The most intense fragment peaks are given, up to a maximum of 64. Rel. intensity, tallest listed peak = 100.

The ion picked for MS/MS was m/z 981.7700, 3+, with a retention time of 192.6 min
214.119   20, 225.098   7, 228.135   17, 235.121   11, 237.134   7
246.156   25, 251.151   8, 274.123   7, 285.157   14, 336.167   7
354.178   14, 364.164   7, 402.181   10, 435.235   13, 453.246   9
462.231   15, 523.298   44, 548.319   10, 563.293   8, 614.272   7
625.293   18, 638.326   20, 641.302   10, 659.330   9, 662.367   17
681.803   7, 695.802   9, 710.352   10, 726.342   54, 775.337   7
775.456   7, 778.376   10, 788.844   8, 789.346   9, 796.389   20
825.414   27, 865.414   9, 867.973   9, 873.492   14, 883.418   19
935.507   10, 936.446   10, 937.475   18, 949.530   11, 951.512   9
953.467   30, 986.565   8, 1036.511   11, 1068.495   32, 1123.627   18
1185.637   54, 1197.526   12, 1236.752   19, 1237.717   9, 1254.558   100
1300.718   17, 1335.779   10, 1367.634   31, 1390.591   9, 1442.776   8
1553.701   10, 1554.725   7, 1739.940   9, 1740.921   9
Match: KGWTWHSPSC(cam)YWLGEDQVTYSEAR (fairly high, 90%)
PTMs: carbamidomethylation on C10; Intensity explained: 48%; Protein's organism: Homo sapiens; Neutral mass: 2942.288 Da; Order taken from the database: K1-W5, P8-C10, S21-E22, A23-R24
Identified fragments: 225.098 is int HS, 228.135 is int QV, 246.156 is y2, 462.231 is y4, 614.272 is b10^2+, 625.293 is y5, 659.330 is b5, 695.802 is b11^2+, 726.342 is y6, 778.376 is b6-H2O, 788.844 is b12^2+, 789.346 is b12^2+ isotope, 796.389 is b6, 825.414 is y7, 865.414 is b7-H2O, 883.418 is b7, 936.446 is y8-NH3, 953.467 is y8, 1068.495 is y9, 1197.526 is y10, 1254.558 is y11, 1367.634 is y12, 1390.591 is b11

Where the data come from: Sample origin: Homo sapiens. Experimental condition: material: eutopic endometrial stromal cells; clinical group: control (no endometriosis); method: SILAC spike-in standard, Q Exactive LC-MS/MS. Cleavage enzyme: trypsin. MS2 fragmentation method: HCD.